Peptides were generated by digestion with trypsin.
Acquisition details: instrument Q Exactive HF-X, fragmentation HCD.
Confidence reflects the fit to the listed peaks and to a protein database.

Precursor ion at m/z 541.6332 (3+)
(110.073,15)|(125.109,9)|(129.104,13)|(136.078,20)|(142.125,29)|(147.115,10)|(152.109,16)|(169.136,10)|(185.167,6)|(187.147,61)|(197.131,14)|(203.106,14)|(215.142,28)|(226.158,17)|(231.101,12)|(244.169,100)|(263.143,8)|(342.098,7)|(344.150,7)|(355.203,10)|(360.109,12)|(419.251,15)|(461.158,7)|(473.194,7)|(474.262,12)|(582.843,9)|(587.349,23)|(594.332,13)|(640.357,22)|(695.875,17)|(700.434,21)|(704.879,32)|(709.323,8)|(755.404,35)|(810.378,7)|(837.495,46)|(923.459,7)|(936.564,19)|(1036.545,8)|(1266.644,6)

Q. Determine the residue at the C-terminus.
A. That is lysine (K).

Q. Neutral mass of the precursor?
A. 1621.878 Da, where the mass equals 3 times (m/z − 1.00728).

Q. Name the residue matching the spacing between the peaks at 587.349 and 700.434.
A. The two peaks differ by 113.085; this matches leucine or isoleucine (L/I), residue mass 113.084.

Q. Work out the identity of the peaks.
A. 147.115 is y1 +K, 244.169 is y2 +P, 474.262 is y4 +TE, 587.349 is y5 +L, 700.434 is y6 +I, 837.495 is y7 +H, 419.251 is y7(2+), 936.564 is y8 +V, 582.843 is y10(2+) +DL, 640.357 is y11(2+) +D, 704.879 is y12(2+) +E, 755.404 is y13(2+) +T, 215.142 is b2 +LT, 923.459 is b8, 1036.545 is b9 +I, 129.104 is y1-H2O, 226.158 is y2-H2O, 355.203 is y3-H2O, 695.875 is y12-H2O(2+), 197.131 is b2-H2O, 187.147 is a2, 203.106 is TE-CO internal, 231.101 is TE internal, 342.098 is EDD-H2O internal, 344.150 is DDL internal, 360.109 is EDD internal, 461.158 is TEDD internal, 473.194 is EDDL internal, 110.073 is imm. H

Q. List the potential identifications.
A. LTEDDLVHILTEPK
ID confidence: confident